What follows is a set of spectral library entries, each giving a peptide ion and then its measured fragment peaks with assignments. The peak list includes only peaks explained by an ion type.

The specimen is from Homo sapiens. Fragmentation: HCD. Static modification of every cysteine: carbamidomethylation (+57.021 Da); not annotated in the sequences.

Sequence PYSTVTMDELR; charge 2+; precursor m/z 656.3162
136.0757 63 immonium Y
173.1286 13 int TV-28
175.1190 35 y1
201.1238 9 int TV
233.1285 100 a2
245.0776 9 int DE
261.1230 22 b2
288.2035 24 y2
348.1569 17 b3
417.2471 13 y3
431.1933 9 b4-18
663.3130 9 y5
764.3613 37 y6
863.4342 15 y7
964.4815 15 y8
1051.5077 67 y9
1214.5753 20 y10
ID confidence: secure

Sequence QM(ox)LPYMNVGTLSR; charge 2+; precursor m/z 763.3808
136.0759 11 immonium Y
175.1196 13 y1
233.1299 43 int PY-28
258.0907 50 b2-18
259.0762 53 b2-17
261.1245 29 int PY
276.1030 26 b2
325.1903 9 b3-64
371.1781 9 b3-18
533.3054 52 y5
746.4194 35 y7
877.4562 33 y8
1040.5228 25 y9
1137.5756 100 y10
1250.6543 15 y11
ID confidence: secure

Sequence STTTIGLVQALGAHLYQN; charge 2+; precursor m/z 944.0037
101.0714 22 immonium Q
110.0718 20 immonium H
136.0761 37 immonium Y
185.1281 24 int AL
189.0870 29 b2
243.1095 38 y2-18
244.0925 22 y2-17
261.1194 27 y2
272.1246 40 b3-18
373.1718 100 b4-18
379.2085 33 int LGAH
486.2550 23 b5-18
543.2773 37 b6-18
656.3566 24 b7-18
674.3264 27 y5
802.3828 43 y7
915.4700 29 y8
986.5013 35 y9
1097.5422 55 y10-17
1114.5629 26 y10
1383.7482 48 y13
1384.7450 54 y13 isotope
ID confidence: secure